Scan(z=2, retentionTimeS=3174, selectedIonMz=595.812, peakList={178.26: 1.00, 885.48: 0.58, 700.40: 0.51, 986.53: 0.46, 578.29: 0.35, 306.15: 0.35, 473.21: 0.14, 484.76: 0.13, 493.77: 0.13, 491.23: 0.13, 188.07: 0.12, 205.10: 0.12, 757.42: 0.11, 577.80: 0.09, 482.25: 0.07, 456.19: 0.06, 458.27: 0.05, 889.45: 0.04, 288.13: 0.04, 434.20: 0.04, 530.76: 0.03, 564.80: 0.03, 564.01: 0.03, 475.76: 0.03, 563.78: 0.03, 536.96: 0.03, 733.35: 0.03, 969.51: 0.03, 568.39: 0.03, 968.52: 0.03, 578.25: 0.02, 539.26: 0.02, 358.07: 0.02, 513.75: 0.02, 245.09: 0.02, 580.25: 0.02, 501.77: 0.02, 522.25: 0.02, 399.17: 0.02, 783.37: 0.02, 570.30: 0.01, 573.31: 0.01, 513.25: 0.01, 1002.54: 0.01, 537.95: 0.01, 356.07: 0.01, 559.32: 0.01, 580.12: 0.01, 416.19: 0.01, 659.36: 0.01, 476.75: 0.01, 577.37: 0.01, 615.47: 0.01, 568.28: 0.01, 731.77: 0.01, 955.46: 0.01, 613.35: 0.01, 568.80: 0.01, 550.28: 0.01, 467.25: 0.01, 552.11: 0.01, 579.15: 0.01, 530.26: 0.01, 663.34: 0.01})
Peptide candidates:
1) STLRELGQTW | 0.99
PTMs: none
Formula: C52H83N15O17
Protein match: Nesprin-1 (SYNE1, Q8NF91)
Location: 7102-7111
Measured neutral mass: 1189.609 Da
Ion assignments: 205.10 [y1] | 306.15 [y2] | 434.20 [y3] | 491.23 [y4] | 733.35 [y6] | 889.45 [y7] | 1002.54 [y8] | 501.77 [y8 2+] | 458.27 [b4] | 700.40 [b6] | 757.42 [b7] | 885.48 [b8] | 986.53 [b9] | 493.77 [b9 2+] | 288.13 [y2-H2O] | 416.19 [y3-H2O] | 473.21 [y4-H2O] | 968.52 [b9-H2O] | 969.51 [b9-NH3] | 484.76 [b9-H2O 2+]

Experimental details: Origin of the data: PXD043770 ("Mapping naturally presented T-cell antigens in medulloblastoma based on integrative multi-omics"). Sample: Homo sapiens. The analysis was done without digesting the sample with a protease. Acquired on Orbitrap Fusion Lumos with CID.